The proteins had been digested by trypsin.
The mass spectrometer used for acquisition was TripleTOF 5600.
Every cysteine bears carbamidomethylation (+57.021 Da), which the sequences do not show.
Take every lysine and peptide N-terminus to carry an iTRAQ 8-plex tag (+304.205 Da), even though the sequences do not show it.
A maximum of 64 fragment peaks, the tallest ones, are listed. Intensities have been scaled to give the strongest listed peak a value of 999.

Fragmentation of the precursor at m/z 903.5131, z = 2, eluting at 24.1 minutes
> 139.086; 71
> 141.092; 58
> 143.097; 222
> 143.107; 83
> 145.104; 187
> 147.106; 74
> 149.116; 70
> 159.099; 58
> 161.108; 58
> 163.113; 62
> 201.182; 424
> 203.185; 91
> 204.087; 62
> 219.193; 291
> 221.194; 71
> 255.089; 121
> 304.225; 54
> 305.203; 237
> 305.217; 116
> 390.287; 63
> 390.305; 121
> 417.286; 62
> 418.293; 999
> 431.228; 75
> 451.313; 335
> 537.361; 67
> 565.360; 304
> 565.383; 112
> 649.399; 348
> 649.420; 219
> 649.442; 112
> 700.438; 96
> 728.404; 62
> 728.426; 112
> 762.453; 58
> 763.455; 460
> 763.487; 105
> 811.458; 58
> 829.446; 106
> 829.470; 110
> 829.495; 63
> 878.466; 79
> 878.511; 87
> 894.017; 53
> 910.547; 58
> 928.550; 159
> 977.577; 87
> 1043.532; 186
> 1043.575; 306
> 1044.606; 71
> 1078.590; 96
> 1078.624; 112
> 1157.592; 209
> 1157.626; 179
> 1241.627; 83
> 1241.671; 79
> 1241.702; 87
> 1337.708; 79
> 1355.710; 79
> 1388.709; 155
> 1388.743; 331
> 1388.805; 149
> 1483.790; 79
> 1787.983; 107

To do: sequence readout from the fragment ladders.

The precursor at m/z 903.5131, charge 2+, has a neutral mass of 1805.012 Da.

y-ion series, C-terminus onward, starting at 19.018 (water plus a proton):
y1 451.313: +432.295 = K(+304.21)
y3 649.420: +198.107 = tentatively P + T, order unknown
y4 763.455: +114.035 = N
y? 1078.590: +315.135 = tentatively E + W, order unknown
y? 1241.671: +163.081 = Y
y? 1388.743: +147.072 = F
Subtract the last y ion from the whole peptide (MH+): 417.28 = L/I with the terminal +304.21

In the b series, reading runs from the N-terminus and begins at a proton (1.007):
b1 418.293: +417.286 = L/I with the terminal +304.21
b2 565.360: +147.067 = F
b3 728.426: +163.066 = Y
b4 829.470: +101.044 = T
b5 928.550: +99.080 = V
b6 1043.575: +115.025 = D
b7 1157.626: +114.051 = N
b9 1355.710: +198.084 = tentatively P + T, order unknown
Step from the last b ion to MH+ less water: 432.30 = K(+304.21)

What the steps support is LFYTVDN[gap 198.084]K; they leave the rest open. Leu and Ile weigh the same, so both are written L.

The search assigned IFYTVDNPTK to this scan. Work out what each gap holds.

PT weighs 198.100, for the gap of 198.084.
Calculated mass 1805.018 Da; observed 1805.012 Da.

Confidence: 0.99
Annotated peaks:
y1 451.313
y3 649.420
y4 763.455
y7 1078.590
y8 1241.671
y9 1388.743
b1 418.293
b2 565.360
b3 728.426
b4 829.470
b5 928.550
b6 1043.575
b7 1157.626
b9 1355.710
y5-NH3^2 431.228
b4-H2O 811.458
b5-H2O 910.547
b9-H2O 1337.708
a1 390.305
a2 537.361
a3 700.438